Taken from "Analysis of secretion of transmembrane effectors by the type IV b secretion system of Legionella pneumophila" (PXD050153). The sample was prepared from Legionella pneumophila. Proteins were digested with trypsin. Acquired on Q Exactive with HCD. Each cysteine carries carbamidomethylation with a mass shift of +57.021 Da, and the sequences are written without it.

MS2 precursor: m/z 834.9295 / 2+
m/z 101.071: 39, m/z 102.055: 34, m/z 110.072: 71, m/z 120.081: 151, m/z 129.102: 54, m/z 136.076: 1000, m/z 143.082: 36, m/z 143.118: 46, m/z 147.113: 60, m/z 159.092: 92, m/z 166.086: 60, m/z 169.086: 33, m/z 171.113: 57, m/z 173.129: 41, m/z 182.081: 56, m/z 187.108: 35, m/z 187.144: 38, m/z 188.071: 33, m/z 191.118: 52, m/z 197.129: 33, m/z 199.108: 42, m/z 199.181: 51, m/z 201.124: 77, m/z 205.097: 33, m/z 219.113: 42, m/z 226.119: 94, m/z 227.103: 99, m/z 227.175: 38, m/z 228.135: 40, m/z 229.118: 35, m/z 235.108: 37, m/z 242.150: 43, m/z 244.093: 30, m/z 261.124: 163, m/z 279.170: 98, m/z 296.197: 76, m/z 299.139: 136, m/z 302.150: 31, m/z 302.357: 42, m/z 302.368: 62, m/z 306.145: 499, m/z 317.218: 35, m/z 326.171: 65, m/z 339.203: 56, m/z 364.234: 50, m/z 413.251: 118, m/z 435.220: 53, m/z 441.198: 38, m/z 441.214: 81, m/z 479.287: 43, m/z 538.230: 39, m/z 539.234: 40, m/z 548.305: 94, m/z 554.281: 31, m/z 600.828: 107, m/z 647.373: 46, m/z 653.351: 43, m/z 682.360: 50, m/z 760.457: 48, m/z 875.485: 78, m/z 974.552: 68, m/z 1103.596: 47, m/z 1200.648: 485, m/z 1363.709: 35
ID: AAYYPEVN(deam)LVLNSSK, near certain
PTMs: deamidation on N8 | Formula: C76H117N17O25 | Theoretical neutral mass: 1667.8407 Da | Mass error: +2.3 ppm | Backbone bonds with an ion: 11 of 14 | Neutral mass: 1667.844 Da
Ion assignments: 102.055 imm(E); 129.102 y1-H2O; 136.076 imm(Y); 143.082 b2; 147.113 y1; 199.108 internal-PE-CO; 201.124 internal-EV-CO; 227.103 internal-PE; 228.135 internal-LN; 229.118 internal-EV; 235.108 internal-AY; 261.124 internal-YP; 306.145 b3; 326.171 internal-PEV; 435.220 y4; 441.198 internal-PEVN(deam); 548.305 y5; 554.281 internal-PEVN(deam)L; 600.828 y11(2+); 647.373 y6; 653.351 internal-PEVN(deam)LV; 682.360 y12(2+); 760.457 y7; 875.485 y8; 974.552 y9; 1103.596 y10; 1200.648 y11; 1363.709 y12